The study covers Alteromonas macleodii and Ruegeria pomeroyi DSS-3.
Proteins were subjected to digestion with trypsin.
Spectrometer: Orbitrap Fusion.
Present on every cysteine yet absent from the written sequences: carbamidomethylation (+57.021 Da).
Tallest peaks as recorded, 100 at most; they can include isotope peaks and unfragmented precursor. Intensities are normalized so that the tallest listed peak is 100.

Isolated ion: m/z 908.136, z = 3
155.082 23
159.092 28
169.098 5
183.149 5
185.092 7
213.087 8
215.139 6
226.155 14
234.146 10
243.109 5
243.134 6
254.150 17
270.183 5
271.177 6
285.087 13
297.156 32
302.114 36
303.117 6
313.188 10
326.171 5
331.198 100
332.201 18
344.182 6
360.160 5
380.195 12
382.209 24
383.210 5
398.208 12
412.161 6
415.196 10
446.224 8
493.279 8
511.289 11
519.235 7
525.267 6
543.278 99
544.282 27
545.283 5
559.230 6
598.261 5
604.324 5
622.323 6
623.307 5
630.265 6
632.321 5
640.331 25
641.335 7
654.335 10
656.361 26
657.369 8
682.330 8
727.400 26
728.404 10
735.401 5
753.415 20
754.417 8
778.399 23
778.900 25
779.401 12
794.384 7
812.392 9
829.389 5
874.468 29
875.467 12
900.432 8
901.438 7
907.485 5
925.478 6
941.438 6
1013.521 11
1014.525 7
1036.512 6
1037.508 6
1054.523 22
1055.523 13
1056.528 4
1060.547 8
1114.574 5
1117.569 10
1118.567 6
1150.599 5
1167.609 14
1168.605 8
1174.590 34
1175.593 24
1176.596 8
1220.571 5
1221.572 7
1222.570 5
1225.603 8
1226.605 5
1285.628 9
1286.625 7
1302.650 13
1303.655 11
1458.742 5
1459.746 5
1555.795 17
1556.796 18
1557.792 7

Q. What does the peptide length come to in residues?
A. The peptide is 25 residues long.

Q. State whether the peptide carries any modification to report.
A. None.

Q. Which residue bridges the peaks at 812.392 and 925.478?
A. The separation is 113.086, consistent with leucine or isoleucine (L/I) at residue mass 113.084.

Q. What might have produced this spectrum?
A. WDIPAQTLELPGVQGGWFALPDPSK (confidence 0.99)

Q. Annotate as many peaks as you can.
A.
* 155.082 = internal PG
* 159.092 = imm W
* 169.098 = internal PA
* 185.092 = internal PS
* 213.087 = internal PD
* 215.139 = internal TL
* 234.146 = y2
* 243.109 = internal QGG
* 243.134 = internal LE
* 254.150 = internal PGV
* 297.156 = internal PAQ
* 302.114 = b2
* 303.117 = b2 isotope
* 313.188 = y3-H2O
* 326.171 = internal DIP
* 331.198 = y3
* 332.201 = y3 isotope
* 344.182 = internal TLE
* 382.209 = internal PGVQ
* 383.210 = internal PGVQ isotope
* 415.196 = b3
* 446.224 = y4
* 511.289 = internal PAQTL
* 525.267 = y5-H2O
* 543.278 = y5
* 544.282 = y5 isotope
* 545.283 = y5 2nd isotope
* 640.331 = internal PAQTLE
* 641.335 = internal PAQTLE isotope
* 656.361 = y6
* 657.369 = y6 isotope
* 727.400 = y7
* 728.404 = y7 isotope
* 778.399 = y15++
* 778.900 = y15++ isotope
* 779.401 = y15++ 2nd isotope
* 794.384 = b7-H2O
* 812.392 = b7
* 874.468 = y8
* 875.467 = y8 isotope
* 925.478 = b8
* 1036.512 = b9-H2O
* 1037.508 = b9-H2O isotope
* 1054.523 = b9
* 1055.523 = b9 isotope
* 1056.528 = b9 2nd isotope
* 1060.547 = y9
* 1117.569 = y10
* 1118.567 = y10 isotope
* 1167.609 = b10
* 1168.605 = b10 isotope
* 1174.590 = y11
* 1175.593 = y11 isotope
* 1176.596 = y11 2nd isotope
* 1285.628 = y12-NH3
* 1286.625 = y12-NH3 isotope
* 1302.650 = y12
* 1303.655 = y12 isotope
* 1458.742 = y14
* 1459.746 = y14 isotope
* 1555.795 = y15
* 1556.796 = y15 isotope
* 1557.792 = y15 2nd isotope

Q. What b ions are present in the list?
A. b2, b3, b7, b8, b9 and b10.

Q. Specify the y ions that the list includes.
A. y2, y3, y4, y5, y6, y7, y8, y9, y10, y11, y12, y14 and y15.

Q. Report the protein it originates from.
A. Leucine-binding protein domain-containing protein (SPO0398, Q5LWE4, Ruegeria pomeroyi), residues 270 to 294.

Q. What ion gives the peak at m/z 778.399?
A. m/z 778.399 represents y15++, namely the last 15 residues (PGVQGGWFALPDPSK), charge 2+.